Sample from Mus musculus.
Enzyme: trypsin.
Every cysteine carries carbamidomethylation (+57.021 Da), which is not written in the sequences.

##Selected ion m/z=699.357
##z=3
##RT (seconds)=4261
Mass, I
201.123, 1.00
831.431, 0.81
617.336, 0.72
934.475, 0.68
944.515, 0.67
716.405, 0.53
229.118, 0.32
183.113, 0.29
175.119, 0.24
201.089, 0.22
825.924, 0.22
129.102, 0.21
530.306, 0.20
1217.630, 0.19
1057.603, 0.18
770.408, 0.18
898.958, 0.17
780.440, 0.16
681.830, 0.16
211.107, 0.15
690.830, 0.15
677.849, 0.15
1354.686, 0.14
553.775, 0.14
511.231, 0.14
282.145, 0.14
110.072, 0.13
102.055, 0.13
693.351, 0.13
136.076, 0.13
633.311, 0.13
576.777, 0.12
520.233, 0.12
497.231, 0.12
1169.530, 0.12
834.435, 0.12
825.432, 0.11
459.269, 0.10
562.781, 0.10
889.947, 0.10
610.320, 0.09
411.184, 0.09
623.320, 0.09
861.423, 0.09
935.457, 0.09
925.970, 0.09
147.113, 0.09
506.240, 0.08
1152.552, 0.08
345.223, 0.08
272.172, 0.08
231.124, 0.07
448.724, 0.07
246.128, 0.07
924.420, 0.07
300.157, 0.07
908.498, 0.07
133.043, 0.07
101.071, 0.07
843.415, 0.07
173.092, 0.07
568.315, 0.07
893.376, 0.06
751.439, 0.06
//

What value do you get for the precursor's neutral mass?
Result 2095.049 Da; calc: (m/z − 1.00728) × 3.

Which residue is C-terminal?
Arginine [R].

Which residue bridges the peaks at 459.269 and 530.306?
The observed gap, 71.037, agrees with the residue mass of alanine (A), 71.037.

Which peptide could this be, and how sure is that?
1. EVAEQGKHCILDVSANAVR	0.99

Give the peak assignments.
* 101.071 = imm(Q)
* 102.055 = a1
* 110.072 = imm(H)
* 133.043 = imm(C(cam))
* 175.119 = y1
* 201.123 = a2
* 211.107 = b2-H2O
* 229.118 = b2
* 282.145 = b3-H2O
* 300.157 = b3
* 345.223 = y3
* 411.184 = b4-H2O
* 459.269 = y4
* 511.231 = b9-H2O++
* 520.233 = b9++
* 530.306 = y5
* 576.777 = b10++
* 617.336 = y6
* 623.320 = y17+++
* 633.311 = b11++
* 677.849 = y12++
* 681.830 = b12-H2O++
* 690.830 = b12++
* 693.351 = precursor-H2O+++
* 716.405 = y7
* 770.408 = y14++
* 825.432 = y15-H2O++
* 825.924 = y15-NH3++
* 831.431 = y8
* 834.435 = y15++
* 861.423 = b8-H2O
* 889.947 = y16-H2O++
* 898.958 = y16++
* 925.970 = y17-NH3++
* 934.475 = y17++
* 944.515 = y9
* 1057.603 = y10
* 1152.552 = b10
* 1217.630 = y11
* 1354.686 = y12